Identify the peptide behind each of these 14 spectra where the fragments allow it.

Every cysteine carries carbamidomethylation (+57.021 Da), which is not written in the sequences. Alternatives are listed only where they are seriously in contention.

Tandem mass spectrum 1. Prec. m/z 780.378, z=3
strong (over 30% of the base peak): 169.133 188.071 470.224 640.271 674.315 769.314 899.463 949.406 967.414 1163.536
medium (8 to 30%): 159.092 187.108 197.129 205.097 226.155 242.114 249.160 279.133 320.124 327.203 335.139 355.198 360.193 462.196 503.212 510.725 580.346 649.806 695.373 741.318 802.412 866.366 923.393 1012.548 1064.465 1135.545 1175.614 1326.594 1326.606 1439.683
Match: GGGGHHHEPTPVYIPKPGSLDW via the M+1 peak (prob. 90%)
Elemental formula: C107H152N30O30; Calculated monoisotopic mass: 2337.1291 Da; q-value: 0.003; Stretches of unproven order: G1-H6, P17-L20
Identified fragments:
159.092	W immonium
169.133	internal-PV-CO
197.129	internal-PV
205.097	y1
226.155	internal-PK
242.114	internal-PGS
320.124	y2
355.198	internal-PGSL
360.193	internal-PVY
470.224	internal-PGSLD
503.212	b6
580.346	internal-PKPGSL
640.271	b7
674.315	y6
741.318	a8
769.314	b8
802.412	y7
866.366	b9
899.463	y8
949.406	b10-H2O
967.414	b10
1012.548	y9
1064.465	b11
1135.545	a12
1163.536	b12
1175.614	y10
1326.594	b13
1439.683	b14

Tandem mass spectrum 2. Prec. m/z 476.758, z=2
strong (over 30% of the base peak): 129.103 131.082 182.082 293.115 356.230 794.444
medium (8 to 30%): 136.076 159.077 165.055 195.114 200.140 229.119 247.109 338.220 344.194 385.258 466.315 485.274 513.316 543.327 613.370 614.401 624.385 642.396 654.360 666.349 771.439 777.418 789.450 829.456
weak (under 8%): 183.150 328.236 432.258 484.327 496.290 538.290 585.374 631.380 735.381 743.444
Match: SAKGAKVEY (prob. 99%)
Elemental formula: C42H69N11O14; Calculated monoisotopic mass: 951.5025 Da; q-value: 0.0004; Stretches of unproven order: S1-A2
Identified fragments:
131.082	a2
136.076	Y immonium
159.077	b2
182.082	y1
293.115	y2-H2O
344.194	b4
356.230	internal-GAKV
385.258	internal-KGAK
538.290	y4
543.327	b6
614.401	a7
624.385	b7-H2O
642.396	b7
666.349	y6
743.444	a8
771.439	b8
777.418	y7-NH3
794.444	y7

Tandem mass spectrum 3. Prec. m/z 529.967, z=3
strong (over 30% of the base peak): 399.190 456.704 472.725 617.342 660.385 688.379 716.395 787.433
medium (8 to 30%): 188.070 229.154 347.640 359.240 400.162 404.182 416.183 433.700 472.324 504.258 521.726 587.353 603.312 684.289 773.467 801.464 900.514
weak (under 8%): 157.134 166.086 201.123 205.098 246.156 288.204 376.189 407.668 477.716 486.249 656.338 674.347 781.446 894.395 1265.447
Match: RYPSLAIAEDIARL (prob. 99%)
Elemental formula: C71H118N20O21; Calculated monoisotopic mass: 1586.8780 Da; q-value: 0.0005; Stretches of unproven order: R1-S4, R13-L14
Identified fragments:
201.123	internal-SL
288.204	y2
359.240	y3
472.324	y4
486.249	b4-H2O
504.258	b4
587.353	y5
617.342	b5
660.385	a6
688.379	b6
716.395	y6
773.467	a7
787.433	y7
801.464	b7
900.514	y8

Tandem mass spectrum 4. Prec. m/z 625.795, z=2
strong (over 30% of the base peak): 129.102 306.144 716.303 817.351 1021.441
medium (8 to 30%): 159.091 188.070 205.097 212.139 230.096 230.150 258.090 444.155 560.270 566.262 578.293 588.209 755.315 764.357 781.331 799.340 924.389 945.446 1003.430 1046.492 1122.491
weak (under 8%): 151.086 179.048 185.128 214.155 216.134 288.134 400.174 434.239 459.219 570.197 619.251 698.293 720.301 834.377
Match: KTPCGEGSKTW (prob. 99%)
Elemental formula: C53H83N15O18S; Calculated monoisotopic mass: 1249.5761 Da; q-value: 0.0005; Stretches of unproven order: G5-E6, G7-S8
Identified fragments:
159.091	W immonium
205.097	y1
212.139	b2-H2O
216.134	internal-SK
230.096	internal-PC-CO
230.150	b2
258.090	internal-PC
288.134	y2-H2O
306.144	y2
400.174	b8-H2O²⁺
434.239	y3
444.155	internal-PCGE
578.293	y5
588.209	internal-PCGEGS
764.357	y7
799.340	b8-H2O
817.351	b8
924.389	y8
945.446	b9
1003.430	y9-H2O
1021.441	y9
1046.492	b10
1122.491	y10

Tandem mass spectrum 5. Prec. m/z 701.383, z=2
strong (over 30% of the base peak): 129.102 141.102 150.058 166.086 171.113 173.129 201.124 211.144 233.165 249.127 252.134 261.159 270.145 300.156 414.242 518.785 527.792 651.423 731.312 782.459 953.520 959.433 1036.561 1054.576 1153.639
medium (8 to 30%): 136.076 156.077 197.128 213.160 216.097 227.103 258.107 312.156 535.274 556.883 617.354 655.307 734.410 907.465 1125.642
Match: KLGPALAMGNTVVM (prob. 90%)
Elemental formula: C61H108N16O17S2; Calculated monoisotopic mass: 1400.7520 Da; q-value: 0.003; Stretches of unproven order: K1-A7, G9-N10
Identified fragments:
150.058	y1
249.127	y2
518.785	b11-H2O²⁺
527.792	b11²⁺
651.423	b7
782.459	b8
953.520	b10
1036.561	b11-H2O
1054.576	b11
1125.642	a12
1153.639	b12

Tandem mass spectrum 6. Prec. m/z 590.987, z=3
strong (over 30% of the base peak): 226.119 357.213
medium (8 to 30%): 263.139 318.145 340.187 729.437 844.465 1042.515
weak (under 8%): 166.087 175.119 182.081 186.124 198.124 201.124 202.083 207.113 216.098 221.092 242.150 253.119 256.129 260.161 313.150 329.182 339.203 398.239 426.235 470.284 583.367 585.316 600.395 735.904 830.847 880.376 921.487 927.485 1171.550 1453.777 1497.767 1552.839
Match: SNVERLLDDEIGRVR (prob. 99%)
Elemental formula: C73H127N25O26; Calculated monoisotopic mass: 1769.9384 Da; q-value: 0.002; Stretches of unproven order: S1-N2, E4-D8, I11-R13
Identified fragments:
175.119	y1
202.083	b2
470.284	y4-NH3
583.367	y5-NH3
585.316	p-NH3³⁺
600.395	y5
729.437	y6
735.904	y12²⁺
844.465	y7
927.485	b8
1042.515	b9
1171.550	b10
1453.777	y12-NH3
1497.767	b13
1552.839	y13-NH3

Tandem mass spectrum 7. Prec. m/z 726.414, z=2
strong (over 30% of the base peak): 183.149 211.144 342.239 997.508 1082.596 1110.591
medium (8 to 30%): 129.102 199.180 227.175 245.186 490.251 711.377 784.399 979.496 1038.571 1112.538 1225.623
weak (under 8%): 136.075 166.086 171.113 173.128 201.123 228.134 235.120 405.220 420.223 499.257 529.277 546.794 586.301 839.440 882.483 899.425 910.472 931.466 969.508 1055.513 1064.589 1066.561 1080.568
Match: TPDRLQQASLPLL (prob. 99%)
Elemental formula: C64H110N18O20; Calculated monoisotopic mass: 1450.8144 Da; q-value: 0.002; Stretches of unproven order: T1-Q6
Identified fragments:
171.113	a2
227.175	y2-H2O
245.186	y2
342.239	y3
420.223	b7²⁺
490.251	b9-H2O²⁺
499.257	b9²⁺
546.794	b10-H2O²⁺
711.377	b6
839.440	b7
882.483	a8
910.472	b8
969.508	a9
979.496	b9-H2O
997.508	b9
1082.596	a10
1110.591	b10

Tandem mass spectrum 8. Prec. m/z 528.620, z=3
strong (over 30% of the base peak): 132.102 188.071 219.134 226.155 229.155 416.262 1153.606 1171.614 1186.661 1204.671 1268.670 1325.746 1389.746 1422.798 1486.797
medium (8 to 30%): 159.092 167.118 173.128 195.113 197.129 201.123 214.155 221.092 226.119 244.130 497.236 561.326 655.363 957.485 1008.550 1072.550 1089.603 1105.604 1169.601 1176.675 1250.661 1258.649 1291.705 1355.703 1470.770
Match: PPPKEQM(ox)AKDKVSL (prob. 90%)
Elemental formula: C69H118N18O22S; Calculated monoisotopic mass: 1582.8389 Da; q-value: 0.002; Stretches of unproven order: P3-K9, D10-V12
Identified fragments:
132.102	y1
167.118	a2
195.113	b2
201.123	y2-H2O
219.134	y2
561.326	y5
1325.746	y12-CH4SO
1389.746	y12
1422.798	y13-CH4SO
1486.797	y13

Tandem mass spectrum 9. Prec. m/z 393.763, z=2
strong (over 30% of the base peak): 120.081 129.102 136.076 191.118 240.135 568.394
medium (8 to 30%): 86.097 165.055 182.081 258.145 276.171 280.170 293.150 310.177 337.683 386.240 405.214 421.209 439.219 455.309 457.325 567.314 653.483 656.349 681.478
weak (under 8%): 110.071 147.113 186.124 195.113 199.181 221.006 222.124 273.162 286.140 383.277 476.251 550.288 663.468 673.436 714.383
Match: ILRGKIS (prob. 55%); LIRKIGS (prob. 25%)
Identified fragments, taking the likeliest candidate:
86.097	L/I immonium
199.181	a2
383.277	b3
386.240	y4-H2O
568.394	b5
653.483	a6
663.468	b6-H2O
673.436	y6
681.478	b6

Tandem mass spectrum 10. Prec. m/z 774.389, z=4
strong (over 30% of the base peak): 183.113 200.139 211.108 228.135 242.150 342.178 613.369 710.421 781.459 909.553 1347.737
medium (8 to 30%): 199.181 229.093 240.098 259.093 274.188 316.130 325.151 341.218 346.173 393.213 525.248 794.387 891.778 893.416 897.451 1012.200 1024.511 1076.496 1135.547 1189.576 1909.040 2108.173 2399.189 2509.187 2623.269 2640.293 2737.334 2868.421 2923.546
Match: LNNLIDNVRDEM(ox)QKNKELQEHQQQL via the M+1 peak (prob. 40%); LNNLIDNVRDEM(ox)QKNKELQ(deam)EHQQQL (prob. 5%); LNNLIDNVRDEM(ox)QKNKELQEHQQ(deam)QL (prob. 5%); LNNLIDNVRDEM(ox)QKNKELQEHQ(deam)QQL (prob. 5%)
Identified fragments, taking the likeliest candidate:
200.139	a2
211.108	b2-NH3
228.135	b2
242.150	y2-H2O
325.151	b3-NH3
341.218	internal-NLI
342.178	b3
893.416	y7-NH3
1135.547	y9-NH3
2509.187	y20-NH3

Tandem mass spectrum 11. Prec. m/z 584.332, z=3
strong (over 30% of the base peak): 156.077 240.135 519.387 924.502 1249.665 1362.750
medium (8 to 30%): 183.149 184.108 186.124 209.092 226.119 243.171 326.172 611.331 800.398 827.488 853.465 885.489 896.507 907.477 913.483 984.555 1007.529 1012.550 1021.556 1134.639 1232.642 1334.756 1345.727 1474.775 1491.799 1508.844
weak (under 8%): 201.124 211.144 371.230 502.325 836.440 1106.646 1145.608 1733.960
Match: NKKRPNDAPIDLEKL (prob. 99%)
Elemental formula: C76H131N23O24; Calculated monoisotopic mass: 1749.9737 Da; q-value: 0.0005; Stretches of unproven order: N1-K2, R4-D7, K14-L15
Identified fragments:
183.149	internal-PI-CO
186.124	b3²⁺
211.144	internal-PI
226.119	b2-NH3
243.171	y2-NH3
326.172	internal-PID
371.230	y3-H2O
502.325	y4
827.488	y7
836.440	b7-NH3
853.465	b7
896.507	a8
907.477	b8-NH3
924.502	b8
1021.556	b9
1106.646	a10
1134.639	b10
1232.642	b11-NH3
1249.665	b11
1334.756	a12
1345.727	b12-NH3
1362.750	b12
1474.775	b13-NH3
1491.799	b13
1508.844	y13

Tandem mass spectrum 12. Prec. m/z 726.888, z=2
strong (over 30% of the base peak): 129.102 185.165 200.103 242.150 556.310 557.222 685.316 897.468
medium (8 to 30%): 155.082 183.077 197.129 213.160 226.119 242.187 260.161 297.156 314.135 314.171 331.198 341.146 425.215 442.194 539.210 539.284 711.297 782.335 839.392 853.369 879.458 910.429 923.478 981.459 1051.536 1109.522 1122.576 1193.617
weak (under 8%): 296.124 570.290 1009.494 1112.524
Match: VIKPSEQDPGAAQL (prob. 90%)
Elemental formula: C63H105N17O22; Calculated monoisotopic mass: 1451.7620 Da; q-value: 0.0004; Stretches of unproven order: V1-I2, P4-D8, P9-G10, Q13-L14
Identified fragments:
185.165	a2
200.103	internal-GAA
213.160	b2
226.119	internal-PGA
242.150	y2-H2O
260.161	y2
296.124	internal-PSE-H2O
297.156	internal-PGAA
314.135	internal-PSE
314.171	y3-NH3
331.198	y3
341.146	internal-QDP
425.215	internal-PGAAQ
442.194	internal-PSEQ
539.284	y6-NH3
556.310	y6
557.222	internal-PSEQD
879.458	b8-H2O
897.468	b8
910.429	y9-H2O
1051.536	b10
1112.524	y11
1122.576	b11
1193.617	b12

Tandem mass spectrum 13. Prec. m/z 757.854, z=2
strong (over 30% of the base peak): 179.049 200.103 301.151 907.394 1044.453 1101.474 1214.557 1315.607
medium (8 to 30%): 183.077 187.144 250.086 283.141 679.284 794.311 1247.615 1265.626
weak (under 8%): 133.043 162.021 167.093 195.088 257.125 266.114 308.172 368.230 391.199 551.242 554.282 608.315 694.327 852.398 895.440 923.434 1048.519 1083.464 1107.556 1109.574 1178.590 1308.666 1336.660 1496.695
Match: AQTIGHLDRDASAC (prob. 99%)
Elemental formula: C60H99N21O23S; Calculated monoisotopic mass: 1513.6943 Da; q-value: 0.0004; Stretches of unproven order: A1-Q2, R9-D10
Identified fragments:
133.043	C(cam) immonium
167.093	internal-GH-CO
179.049	y1
183.077	b2-NH3
195.088	internal-GH
200.103	b2
250.086	y2
283.141	b3-H2O
301.151	b3
308.172	internal-IGH
551.242	y10²⁺
554.282	b10²⁺
608.315	b6
679.284	y6
794.311	y7
907.394	y8
1044.453	y9
1083.464	y10-H2O
1101.474	y10
1107.556	b10
1178.590	b11
1214.557	y11
1247.615	b12-H2O
1265.626	b12
1308.666	a13
1315.607	y12
1336.660	b13

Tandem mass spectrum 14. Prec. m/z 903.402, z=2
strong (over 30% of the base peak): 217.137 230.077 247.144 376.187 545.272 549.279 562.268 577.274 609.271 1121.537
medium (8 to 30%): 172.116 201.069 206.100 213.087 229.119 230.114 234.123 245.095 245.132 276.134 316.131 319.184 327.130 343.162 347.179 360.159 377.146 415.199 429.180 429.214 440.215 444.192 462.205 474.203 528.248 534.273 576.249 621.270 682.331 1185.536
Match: MLDNFPDNLHPM(ox)AQF (prob. 90%)
Elemental formula: C80H116N20O24S2; Calculated monoisotopic mass: 1804.7913 Da; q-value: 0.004; Stretches of unproven order: M1-L2, P6-H10, P11-F15
Identified fragments:
217.137	a2
245.132	b2
276.134	y2-H2O
316.131	internal-PM(ox)A
327.130	internal-PDN
343.162	internal-LDN
360.159	b3
377.146	internal-DNF
440.215	internal-PDNL
444.192	internal-PM(ox)AQ
474.203	b4
545.272	y5-CH4SO
577.274	internal-PDNLH
609.271	y5
621.270	b5
682.331	y6-CH4SO
1121.537	y10-CH4SO
1185.536	y10

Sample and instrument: Source organism: Caenorhabditis elegans. Meiotic nuclei isolated from young adults; anti-HA immunoprecipitation of SYP-4::HA, SDS-PAGE, in-gel trypsin or chymotrypsin digestion; nanoLC C18 (HSS T3) coupled to Orbitrap Fusion Lumos, positive mode, data-dependent MS/MS; Mascot search with phospho (STY). Protein cleavage by chymotrypsin.